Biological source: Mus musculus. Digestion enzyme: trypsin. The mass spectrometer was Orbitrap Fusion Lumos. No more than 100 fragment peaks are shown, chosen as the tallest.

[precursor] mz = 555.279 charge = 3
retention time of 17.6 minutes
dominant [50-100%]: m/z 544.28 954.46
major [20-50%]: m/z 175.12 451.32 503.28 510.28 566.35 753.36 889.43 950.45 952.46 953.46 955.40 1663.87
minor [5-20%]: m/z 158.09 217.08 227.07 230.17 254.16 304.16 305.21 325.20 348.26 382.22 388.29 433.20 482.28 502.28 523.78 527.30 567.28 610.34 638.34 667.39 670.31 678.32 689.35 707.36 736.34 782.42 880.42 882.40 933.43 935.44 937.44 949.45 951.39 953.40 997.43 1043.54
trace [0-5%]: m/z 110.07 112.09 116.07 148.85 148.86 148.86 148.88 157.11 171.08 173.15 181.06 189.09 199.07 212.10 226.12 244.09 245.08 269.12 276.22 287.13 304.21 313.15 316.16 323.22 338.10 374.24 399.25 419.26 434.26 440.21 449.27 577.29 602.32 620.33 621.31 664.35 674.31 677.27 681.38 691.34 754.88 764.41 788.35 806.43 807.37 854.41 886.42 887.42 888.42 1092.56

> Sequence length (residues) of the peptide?
Length: 12 residues.

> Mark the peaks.
451.32 (y1 +K(+304.21)); 566.35 (y2 +D); 667.39 (y3 +T); 782.42 (y4 +D); 254.16 (b2 +RP); 325.20 (b3 +A); 382.22 (b4 +G); 510.28 (b5 +Q); 638.34 (b6 +Q); 753.36 (b7 +D); 882.40 (b8 +E); 997.43 (b9 +D); 764.41 (y4-H2O); 620.33 (b6-H2O); 621.31 (b6-NH3); 736.34 (b7-NH3); 482.28 (a5); 610.34 (a6); 854.41 (a8); 226.12 (int PAG); 112.09 (imm(R-NH3)); 305.21 (cleaved tag)

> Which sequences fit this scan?
RPAGQQDEDTDK(+304.21) (confidence 99%)

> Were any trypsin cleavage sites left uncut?
It has none.